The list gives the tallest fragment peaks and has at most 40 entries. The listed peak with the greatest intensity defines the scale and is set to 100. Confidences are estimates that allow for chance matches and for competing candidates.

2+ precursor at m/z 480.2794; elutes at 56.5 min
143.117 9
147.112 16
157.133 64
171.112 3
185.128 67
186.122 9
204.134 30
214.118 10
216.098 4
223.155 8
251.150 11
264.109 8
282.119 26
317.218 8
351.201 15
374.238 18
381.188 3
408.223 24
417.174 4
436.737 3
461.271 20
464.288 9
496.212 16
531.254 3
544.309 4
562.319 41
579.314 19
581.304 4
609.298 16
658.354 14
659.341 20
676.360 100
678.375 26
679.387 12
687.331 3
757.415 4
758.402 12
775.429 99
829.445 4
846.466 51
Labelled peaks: AV-CO internal at 143.117, y1 at 147.112, a2 at 157.133, AV internal at 171.112, b2 at 185.128, VN-CO internal at 186.122, VN internal at 214.118, NT internal at 216.098, y3 at 317.218, y4 at 374.238, y5 at 461.271, y6-H2O at 544.309, y6 at 562.319, y7-H2O at 658.354, y7-NH3 at 659.341, y7 at 676.360, y8-H2O at 757.415, y8-NH3 at 758.402, y8 at 775.429, y9-NH3 at 829.445, y9 at 846.466
Assignment: LAVNTSGGLK
How sure: 98%
Other contenders: none
PTMs: none | Molecular formula: C41H74N12O14 | Error: -0.5 ppm | Explained intensity: 70% | Precursor neutral mass: 958.544 Da | Stretches of unproven order: G8-L9

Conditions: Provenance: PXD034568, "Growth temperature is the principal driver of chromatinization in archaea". Sample conditions: organism: Methanomassiliicoccus luminyensis; strain: DSM 25720; material: cells; extract: whole cell extract; time: 10 days growth. The peptides come from proteins digested with trypsin. Spectra were recorded on Q Exactive using HCD fragmentation.